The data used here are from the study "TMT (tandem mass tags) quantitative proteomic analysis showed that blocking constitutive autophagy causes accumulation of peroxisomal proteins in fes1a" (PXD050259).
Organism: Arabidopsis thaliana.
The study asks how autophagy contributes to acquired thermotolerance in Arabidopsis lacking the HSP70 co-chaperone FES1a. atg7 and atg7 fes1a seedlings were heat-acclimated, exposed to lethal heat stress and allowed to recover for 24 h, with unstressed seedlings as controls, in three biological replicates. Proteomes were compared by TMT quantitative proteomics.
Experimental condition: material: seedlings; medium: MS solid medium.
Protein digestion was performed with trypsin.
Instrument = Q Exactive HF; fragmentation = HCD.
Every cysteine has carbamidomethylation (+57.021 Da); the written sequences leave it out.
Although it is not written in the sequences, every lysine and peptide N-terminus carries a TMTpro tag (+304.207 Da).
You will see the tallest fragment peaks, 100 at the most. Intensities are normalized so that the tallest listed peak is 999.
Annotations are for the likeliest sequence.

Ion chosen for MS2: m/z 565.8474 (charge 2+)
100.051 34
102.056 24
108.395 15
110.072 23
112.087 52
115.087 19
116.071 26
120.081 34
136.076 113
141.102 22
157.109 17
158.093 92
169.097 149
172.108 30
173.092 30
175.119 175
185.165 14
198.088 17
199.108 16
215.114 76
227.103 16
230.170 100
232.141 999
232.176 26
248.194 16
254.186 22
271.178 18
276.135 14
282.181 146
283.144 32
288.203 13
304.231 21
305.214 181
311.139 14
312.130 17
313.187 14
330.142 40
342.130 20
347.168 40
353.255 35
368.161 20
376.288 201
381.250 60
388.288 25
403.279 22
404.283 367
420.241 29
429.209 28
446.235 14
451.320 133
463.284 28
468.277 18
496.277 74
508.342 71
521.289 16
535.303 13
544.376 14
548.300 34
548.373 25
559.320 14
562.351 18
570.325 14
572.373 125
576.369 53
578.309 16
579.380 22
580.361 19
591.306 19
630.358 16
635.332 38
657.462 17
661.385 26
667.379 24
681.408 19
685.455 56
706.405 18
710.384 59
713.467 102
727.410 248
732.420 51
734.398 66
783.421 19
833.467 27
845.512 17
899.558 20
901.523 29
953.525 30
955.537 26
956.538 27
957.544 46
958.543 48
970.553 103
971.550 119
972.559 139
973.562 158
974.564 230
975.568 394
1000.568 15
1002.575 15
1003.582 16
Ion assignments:
m/z 175.119: y1 +R
m/z 232.141: y2 +G
m/z 347.168: y3 +D
m/z 446.235: y4 +V
m/z 559.320: y5 +I
m/z 630.358: y6 +A
m/z 727.410: y7 +P
m/z 404.283: b1 +V
m/z 572.373: b3 +PA
m/z 685.455: b4 +I
m/z 899.558: b6 +VD
m/z 157.109: y1-H2O
m/z 158.093: y1-NH3
m/z 215.114: y2-NH3
m/z 330.142: y3-NH3
m/z 429.209: y4-NH3
m/z 710.384: y7-NH3
m/z 376.288: a1
m/z 544.376: a3
m/z 657.462: a4
m/z 282.181: internal-PAI
m/z 381.250: internal-PAIV
m/z 496.277: internal-PAIVD
m/z 112.087: imm R-NH3
m/z 305.214: tag ion
Best hit: VPAIVDGR (99%)
Molecular formula: C44[13C]7H88N12[15N]2O14 | Mass error: +2.0 ppm | Backbone bonds with an ion: 7 of 7 | Precursor neutral mass: 1129.680 Da | Order taken from the database: none